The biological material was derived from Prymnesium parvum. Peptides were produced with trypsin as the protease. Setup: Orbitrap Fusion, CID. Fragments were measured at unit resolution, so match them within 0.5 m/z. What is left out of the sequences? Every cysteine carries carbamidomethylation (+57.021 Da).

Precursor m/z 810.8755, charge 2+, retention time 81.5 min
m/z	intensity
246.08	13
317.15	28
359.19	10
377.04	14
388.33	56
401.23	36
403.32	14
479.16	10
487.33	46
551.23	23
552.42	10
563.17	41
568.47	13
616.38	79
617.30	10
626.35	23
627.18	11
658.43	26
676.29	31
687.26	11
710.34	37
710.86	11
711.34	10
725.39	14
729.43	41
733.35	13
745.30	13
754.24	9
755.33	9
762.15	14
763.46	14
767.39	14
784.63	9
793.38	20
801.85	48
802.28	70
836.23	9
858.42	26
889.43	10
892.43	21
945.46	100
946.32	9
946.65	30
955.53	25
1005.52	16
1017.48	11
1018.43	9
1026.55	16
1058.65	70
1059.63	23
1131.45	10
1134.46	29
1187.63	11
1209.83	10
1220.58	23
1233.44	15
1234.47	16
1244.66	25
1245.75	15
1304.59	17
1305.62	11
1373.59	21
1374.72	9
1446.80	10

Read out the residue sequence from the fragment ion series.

Precursor m/z 810.8755, charge 2+, neutral mass 1619.736 Da.

y ions: C-terminus first, starting mass water plus a proton (19.018):
y2 246.08: +227.06 = perhaps A + R, or K/Q + V, or L/I + N (order unknown)
y3 317.15: +71.07 = A
y4 388.33: +71.18 = A
y5 487.33: +99.00 = V
y6 616.38: +129.05 = E
y7 729.43: +113.05 = L/I
y8 858.42: +128.99 = E
y9 945.46: +87.04 = S
y10 1058.65: +113.19 = L/I
y11 1187.63: +128.98 = E
y12 1244.66: +57.03 = G
y13 1373.59: +128.93 = E
From: last y ion; to: whole peptide (MH+); difference: 247.15 = perhaps C(+57.02) + S (order unknown)

b ions read from the N-terminal end; the starting point is a proton (1.007):
b(n) 377.04: +376.03 = residues left unassigned
b(n) 563.17: +186.13 = perhaps W, or A + D, or E + G, or S + V (order unknown)
b(n) 676.29: +113.12 = L/I
b(n) 892.43: +216.14 = perhaps D + T, or E + S (order unknown)
b(n) 1005.52: +113.09 = L/I
b(n) 1134.46: +128.94 = E
b(n) 1233.44: +98.98 = V
b(n) 1304.59: +71.15 = A
b(n) 1446.80: +142.21 = a gap consistent with A + A
From the last b ion to the whole peptide (MH+, less water): 155.93 = R

From b 1446.80, y 246.08 and the neutral mass: 71.13 = A

These steps get as far as [247.15 Da]EGELSELEVAAAR, leaving the gaps open. L = Leu or Ile.

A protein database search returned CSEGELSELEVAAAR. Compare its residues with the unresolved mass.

C[Carbamidomethyl]S weighs 247.063, for the gap of 247.15.
Calculated mass 1619.746 Da; observed 1619.736 Da.

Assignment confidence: 0.99
Peak annotations: 246.08 = y2, 317.15 = y3, 388.33 = y4, 487.33 = y5, 616.38 = y6, 729.43 = y7, 858.42 = y8, 945.46 = y9, 1058.65 = y10, 1187.63 = y11, 1244.66 = y12, 1373.59 = y13, 687.26 = y13++, 377.04 = b3, 563.17 = b5, 676.29 = b6, 892.43 = b8, 1005.52 = b9, 1134.46 = b10, 1233.44 = b11, 1304.59 = b12, 1446.80 = b14, 359.19 = b3-H2O, 745.30 = b7-H2O, 802.28 = p-H2O++, 617.30 = y6 M+1, 946.32 = y9 M+1, 1059.63 = y10 M+1, 1245.75 = y12 M+1, 1305.62 = b12 M+1, 1374.72 = y13 M+1